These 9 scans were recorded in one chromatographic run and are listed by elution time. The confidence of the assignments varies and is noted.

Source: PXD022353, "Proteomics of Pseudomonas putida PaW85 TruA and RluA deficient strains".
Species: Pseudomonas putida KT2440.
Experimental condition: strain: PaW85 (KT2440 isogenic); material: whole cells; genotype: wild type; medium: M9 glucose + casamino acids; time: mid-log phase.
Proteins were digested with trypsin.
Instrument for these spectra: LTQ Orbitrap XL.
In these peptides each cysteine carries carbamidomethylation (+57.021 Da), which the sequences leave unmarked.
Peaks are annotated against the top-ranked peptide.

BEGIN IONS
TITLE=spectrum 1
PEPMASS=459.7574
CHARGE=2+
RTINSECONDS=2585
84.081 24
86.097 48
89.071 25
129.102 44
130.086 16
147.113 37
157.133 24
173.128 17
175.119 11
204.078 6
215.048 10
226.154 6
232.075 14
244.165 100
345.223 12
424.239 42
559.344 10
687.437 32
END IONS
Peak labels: immonium K-NH3 (84.08), immonium L/I (86.10), y1-H2O (129.10), y1-NH3 (130.09), y1 (147.11), a2 (204.08), b2 (232.08), y7++ (424.24), y5 (559.34), y6 (687.44)
Likeliest peptide: ACKELGIK
Chance of being right: 90%

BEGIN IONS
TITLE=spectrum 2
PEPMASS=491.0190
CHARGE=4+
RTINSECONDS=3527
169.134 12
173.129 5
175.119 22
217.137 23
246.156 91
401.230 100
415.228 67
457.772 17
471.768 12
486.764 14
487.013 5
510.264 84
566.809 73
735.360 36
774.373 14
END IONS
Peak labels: none made
Likeliest peptide: no confident match

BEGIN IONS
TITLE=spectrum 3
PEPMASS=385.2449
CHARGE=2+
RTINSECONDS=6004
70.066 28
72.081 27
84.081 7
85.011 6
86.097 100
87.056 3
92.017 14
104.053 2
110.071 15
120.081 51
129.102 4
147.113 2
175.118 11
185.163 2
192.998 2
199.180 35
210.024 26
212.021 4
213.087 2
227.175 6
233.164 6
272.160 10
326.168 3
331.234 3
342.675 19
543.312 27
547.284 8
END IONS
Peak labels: none made
Likeliest peptide: unassigned

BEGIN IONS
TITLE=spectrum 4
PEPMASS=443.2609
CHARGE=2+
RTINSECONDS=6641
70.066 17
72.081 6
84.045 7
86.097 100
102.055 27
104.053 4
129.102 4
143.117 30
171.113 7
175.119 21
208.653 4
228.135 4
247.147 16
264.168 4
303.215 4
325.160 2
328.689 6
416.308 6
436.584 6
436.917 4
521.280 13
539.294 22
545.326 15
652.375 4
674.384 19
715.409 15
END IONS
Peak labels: none made
Likeliest peptide: not identified

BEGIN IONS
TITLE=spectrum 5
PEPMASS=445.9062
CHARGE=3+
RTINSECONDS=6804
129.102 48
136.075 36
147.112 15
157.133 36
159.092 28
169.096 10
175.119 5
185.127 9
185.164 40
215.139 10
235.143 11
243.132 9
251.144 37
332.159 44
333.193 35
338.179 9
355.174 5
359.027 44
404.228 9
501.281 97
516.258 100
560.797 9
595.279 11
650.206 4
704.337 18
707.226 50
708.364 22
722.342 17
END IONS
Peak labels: y1-H2O (129.10), y1 (147.11), immonium W (159.09), y4++ (251.14), y2 (333.19), internal-PAW (355.17), y3 (404.23), y4 (501.28), y10-NH3++ (560.80), b7-H2O (704.34), b7 (722.34)
Likeliest peptide: TPHDVTALPAWK
Chance of being right: 90%

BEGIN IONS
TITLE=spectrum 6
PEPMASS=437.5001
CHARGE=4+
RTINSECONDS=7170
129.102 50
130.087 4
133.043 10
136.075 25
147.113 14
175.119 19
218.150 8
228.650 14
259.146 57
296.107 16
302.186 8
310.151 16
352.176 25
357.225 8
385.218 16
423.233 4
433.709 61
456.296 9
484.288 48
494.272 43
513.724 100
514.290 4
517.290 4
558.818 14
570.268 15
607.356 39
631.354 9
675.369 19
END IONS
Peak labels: y1-H2O (129.10), y1-NH3 (130.09), y1 (147.11), y2 (218.15), a3 (357.23), b3 (385.22), b4 (484.29), y10-H2O++ (514.29), y11++ (558.82), b5 (631.35), y7 (675.37)
Likeliest peptide: VREVFAELKADGTLAK
Chance of being right: 90%

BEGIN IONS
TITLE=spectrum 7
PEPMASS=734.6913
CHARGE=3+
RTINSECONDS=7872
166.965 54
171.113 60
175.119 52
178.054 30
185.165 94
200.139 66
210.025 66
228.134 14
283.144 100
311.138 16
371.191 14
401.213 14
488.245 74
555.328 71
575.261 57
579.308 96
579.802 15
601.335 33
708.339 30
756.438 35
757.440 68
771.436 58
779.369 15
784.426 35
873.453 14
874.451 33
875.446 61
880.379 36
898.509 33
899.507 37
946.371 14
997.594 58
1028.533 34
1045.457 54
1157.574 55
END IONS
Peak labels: none made
Likeliest peptide: no reliable match
Seems to contain ions of: FYEEQGLLSPER, 2+, precursor 734.36. Ions: y1 (175.12), b2 (311.14), y3 (401.21), y4 (488.25), y7 (771.44), y9 (1028.53), y10 (1157.57)

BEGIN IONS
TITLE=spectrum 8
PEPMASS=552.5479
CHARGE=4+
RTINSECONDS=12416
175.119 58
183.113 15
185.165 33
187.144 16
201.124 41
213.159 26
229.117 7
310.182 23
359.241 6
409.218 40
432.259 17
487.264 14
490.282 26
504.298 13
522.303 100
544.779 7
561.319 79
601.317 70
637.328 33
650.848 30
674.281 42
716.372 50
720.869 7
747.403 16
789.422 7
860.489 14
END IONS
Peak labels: y1 (175.12), internal-VL-CO (185.17), a2 (201.12), internal-VL (213.16), b2 (229.12), y3 (409.22), y13+++ (487.26), y4-H2O (504.30), y4 (522.30), y5 (637.33), y6-H2O (747.40)
Likeliest peptide: DIDIKYVLQEGPAKDLSFR
Chance of being right: 90%
Likely co-fragmented peptide: HTAVIPIAGDQVTNDIAMALR, 4+, precursor 552.30. Ions: y3 (359.24), y4 (490.28), y5 (561.32), y7 (789.42)

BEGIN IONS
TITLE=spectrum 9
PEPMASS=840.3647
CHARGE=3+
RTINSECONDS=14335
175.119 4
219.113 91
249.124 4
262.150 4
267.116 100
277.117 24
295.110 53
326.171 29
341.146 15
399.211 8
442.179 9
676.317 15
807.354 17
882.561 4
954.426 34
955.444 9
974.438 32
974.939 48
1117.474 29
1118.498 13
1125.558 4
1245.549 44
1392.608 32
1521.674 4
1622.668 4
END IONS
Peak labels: y1 (175.12), internal-FE-CO (249.12), y2 (262.15), a2 (267.12), internal-FE (277.12), b2 (295.11), internal-PLD (326.17), y3 (399.21), b3 (442.18), y5 (676.32), y6 (807.35), y7 (954.43), y16++ (974.44), y16++ isotope (974.94), y8 (1117.47), y10 (1245.55), y11 (1392.61), y12 (1521.67)
Likeliest peptide: YMFEPLDTEFGAYFMNYHSR at M+1
Chance of being right: 90%